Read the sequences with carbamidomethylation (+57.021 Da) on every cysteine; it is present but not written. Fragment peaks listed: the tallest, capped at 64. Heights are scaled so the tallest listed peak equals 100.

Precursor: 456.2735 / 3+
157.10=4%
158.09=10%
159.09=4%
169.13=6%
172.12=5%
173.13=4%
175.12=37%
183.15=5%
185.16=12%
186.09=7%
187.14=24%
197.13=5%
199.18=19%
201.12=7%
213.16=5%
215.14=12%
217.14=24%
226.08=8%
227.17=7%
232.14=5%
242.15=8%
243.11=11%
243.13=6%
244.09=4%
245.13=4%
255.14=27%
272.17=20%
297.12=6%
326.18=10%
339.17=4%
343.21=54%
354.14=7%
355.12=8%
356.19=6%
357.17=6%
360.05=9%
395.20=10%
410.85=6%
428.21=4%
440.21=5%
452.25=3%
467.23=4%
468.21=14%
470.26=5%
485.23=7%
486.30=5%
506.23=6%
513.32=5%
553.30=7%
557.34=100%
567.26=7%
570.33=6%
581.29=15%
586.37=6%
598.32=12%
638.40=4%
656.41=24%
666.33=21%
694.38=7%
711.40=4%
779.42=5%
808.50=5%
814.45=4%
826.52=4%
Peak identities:
mz,ion
158.09,y1-NH3
173.13,int VT-CO
175.12,y1
185.16,int LV-CO
186.09,int NA
187.14,int TI-CO
197.13,int TI-H2O
199.18,a2
201.12,int VT
213.16,int LV
215.14,int TI
226.08,int EN-H2O
227.17,b2
242.15,int AGL
243.11,int NAG
243.13,int LE
244.09,int EN
255.14,y2-NH3
272.17,y2
326.18,y3-NH3
339.17,int LEN-H2O
343.21,y3
357.17,int LEN
428.21,int LENA
452.25,b4-H2O
470.26,b4
557.34,y5
581.29,b6-NH3
598.32,b6
638.40,y6-H2O
656.41,y6
694.38,b7-NH3
711.40,b7
808.50,y8-H2O
826.52,y8
Candidates:
1. ILENAGLVTIAPR (prob. 99%)
Mods: none | Elemental formula: C61H107N17O18 | Calculated monoisotopic mass: 1365.7980 Da | Error: +0.5 ppm | Bond coverage: 9 of 12 | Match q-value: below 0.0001 | Observed mass: 1365.799 Da | Order not shown by the fragments: E3-N4, T9-I10

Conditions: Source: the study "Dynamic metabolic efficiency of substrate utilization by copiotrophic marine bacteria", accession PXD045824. The study's record names Alteromonas macleodii and Ruegeria pomeroyi DSS-3. Experimental condition: strain: DSS-3; material: cells; medium: acetate. Protein cleavage by trypsin. These spectra were measured on Orbitrap Fusion.